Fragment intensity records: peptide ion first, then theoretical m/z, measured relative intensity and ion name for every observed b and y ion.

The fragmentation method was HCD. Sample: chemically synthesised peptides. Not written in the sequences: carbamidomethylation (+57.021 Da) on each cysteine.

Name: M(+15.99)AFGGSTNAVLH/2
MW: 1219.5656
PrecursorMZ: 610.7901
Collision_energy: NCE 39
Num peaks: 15
156.077 999 y1+
219.080 316 b2+
269.161 416 y2+
366.148 159 b3+
368.229 72 y3+
371.198 10 y7++
428.220 18 y9++
439.266 47 y4+
553.309 43 y5+
654.357 28 y6+
741.389 18 y7+
798.410 27 y8+
855.432 87 y9+
1002.500 33 y10+
1073.537 8 y11+

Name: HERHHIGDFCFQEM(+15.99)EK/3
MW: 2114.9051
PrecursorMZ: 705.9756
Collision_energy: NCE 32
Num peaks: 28
147.113 268 y1+
267.109 137 b2+
276.155 120 y2+
340.650 64 y5++
349.168 999 b5++
405.710 599 b6++
434.220 178 b7++
491.734 935 b8++
552.233 55 y4+
560.269 423 b4+
565.268 141 b9++
645.283 300 b10++
680.292 120 y5+
697.328 625 b5+
718.817 211 b11++
782.847 304 b12++
810.412 139 b6+
827.360 180 y6+
847.359 452 y13++
847.368 452 b13++
920.886 110 b14++
925.409 48 y14++
982.460 161 b8+
987.391 107 y7+
989.930 99 y15++
1134.459 194 y8+
1306.508 271 y10+
1419.592 44 y11+

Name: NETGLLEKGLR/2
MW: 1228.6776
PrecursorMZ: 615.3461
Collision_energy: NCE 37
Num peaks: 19
175.119 221 y1+
244.093 443 b2+
288.203 29 y2+
345.140 71 b3+
345.224 284 y3+
358.227 122 y6++
402.162 39 b4+
414.769 38 y7++
443.279 84 y8++
473.319 508 y4+
493.803 194 y9++
515.246 24 b5+
558.325 27 y10++
602.362 552 y5+
715.446 838 y6+
828.530 276 y7+
885.552 946 y8+
986.599 999 y9+
1115.642 35 y10+

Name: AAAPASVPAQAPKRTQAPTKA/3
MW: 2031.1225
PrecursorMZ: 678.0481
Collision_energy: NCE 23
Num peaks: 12
143.081 212 b2+
214.119 314 b3+
311.171 49 b4+
382.208 84 b5+
469.241 45 b6+
568.309 64 b7+
732.918 751 y14++
782.452 120 y15++
825.968 280 y16++
861.487 198 y17++
910.013 999 y18++
945.531 121 y19++

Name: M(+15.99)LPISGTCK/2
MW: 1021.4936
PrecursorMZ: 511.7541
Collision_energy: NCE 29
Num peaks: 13
147.113 24 y1+
261.127 152 b2+
307.143 38 y2+
358.180 13 b3+
381.694 226 y7++
408.191 14 y3+
438.236 13 y8++
465.213 37 y4+
471.264 6 b4+
552.245 208 y5+
665.329 56 y6+
762.381 999 y7+
875.466 19 y8+

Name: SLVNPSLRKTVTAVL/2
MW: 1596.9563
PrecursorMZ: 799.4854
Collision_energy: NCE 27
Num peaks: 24
132.102 61 y1+
201.123 999 b2+
231.170 122 y2+
300.192 513 b3+
403.255 49 y4+
414.235 348 b4+
548.827 49 b10++
592.872 220 y11++
598.362 101 b11++
648.885 129 b12++
649.893 367 y12++
684.404 344 b13++
699.427 351 y13++
733.938 677 b14++
867.505 67 b8+
887.567 50 y8+
995.600 55 b9+
1087.683 56 y10+
1096.647 72 b10+
1184.736 558 y11+
1195.716 109 b11+
1296.763 37 b12+
1298.779 237 y12+
1397.848 58 y13+

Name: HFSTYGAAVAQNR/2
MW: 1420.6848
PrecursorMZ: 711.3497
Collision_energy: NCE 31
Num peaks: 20
175.119 43 y1+
285.135 739 b2+
289.162 18 y2+
372.167 53 b3+
417.220 21 y3+
473.214 29 b4+
488.258 62 y4+
587.326 45 y5+
636.278 29 b5+
658.363 79 y6+
729.400 65 y7+
764.336 26 b7+
786.422 269 y8+
835.373 29 b8+
934.442 20 b9+
949.485 197 y9+
1005.479 14 b10+
1050.533 207 y10+
1137.565 999 y11+
1284.633 367 y12+

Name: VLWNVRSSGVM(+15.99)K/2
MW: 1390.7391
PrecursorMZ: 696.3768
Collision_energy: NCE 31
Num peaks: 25
147.113 357 y1+
213.160 363 b2+
294.148 523 y2+
399.239 38 b3+
450.238 70 y4+
497.261 61 y9++
500.272 36 b9++
513.282 77 b4+
537.270 43 y5+
549.806 104 b10++
590.301 999 y10++
612.350 58 b5+
623.324 41 b11++
624.302 96 y6+
646.843 482 y11++
768.452 121 b6+
780.403 147 y7+
879.472 127 y8+
942.516 71 b8+
993.515 371 y9+
999.537 247 b9+
1098.605 701 b10+
1179.594 480 y10+
1245.641 199 b11+
1292.678 31 y11+

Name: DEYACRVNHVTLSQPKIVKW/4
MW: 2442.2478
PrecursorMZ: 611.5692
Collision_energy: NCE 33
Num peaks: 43
205.097 753 y1+
245.077 999 b2+
273.176 5 y4++
333.192 448 y2+
337.223 6 y5++
385.750 260 y6++
398.158 28 b6++
408.140 148 b3+
432.261 112 y3+
449.203 9 b11+++
449.779 6 y7++
479.177 28 b4+
479.286 90 y12+++
493.295 58 y8++
504.714 16 b8++
515.909 8 b13+++
545.345 93 y4+
549.837 51 y9++
573.243 506 b9++
600.361 227 y10++
602.356 22 y15+++
622.777 179 b10++
649.895 68 y11++
655.700 71 y16+++
671.339 46 b17+++
673.301 87 b11++
673.440 24 y5+
679.379 145 y17+++
704.362 24 b18+++
718.425 19 y12++
729.843 55 b12++
733.733 176 y18+++
747.060 36 b19+++
770.492 180 y6+
773.359 73 b13++
795.309 19 b6+
837.389 83 b14++
898.551 9 y7+
949.963 23 b16++
985.583 60 y8+
1006.505 21 b17++
1008.420 116 b8+
1056.039 23 b18++

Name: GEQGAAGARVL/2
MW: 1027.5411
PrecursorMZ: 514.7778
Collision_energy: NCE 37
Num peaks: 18
132.102 31 y1+
187.071 403 b2+
231.170 31 y2+
293.687 23 y6++
315.130 98 b3+
329.206 6 y7++
372.151 48 b4+
387.271 86 y3+
443.188 21 b5+
449.230 6 b10++
458.309 120 y4+
514.226 8 b6+
515.330 923 y5+
586.367 841 y6+
657.404 341 y7+
714.426 999 y8+
798.385 21 b9+
842.484 180 y9+

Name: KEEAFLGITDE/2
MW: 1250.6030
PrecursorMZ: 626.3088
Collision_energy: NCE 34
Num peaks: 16
148.060 999 y1+
258.145 70 b2+
263.087 520 y2+
359.692 16 b6++
364.135 255 y3+
387.187 85 b3+
388.203 28 b7++
458.225 31 b4+
495.269 31 b9++
534.241 17 y5+
605.293 132 b5+
647.325 34 y6+
718.377 127 b6+
775.398 319 b7+
888.483 145 b8+
989.530 30 b9+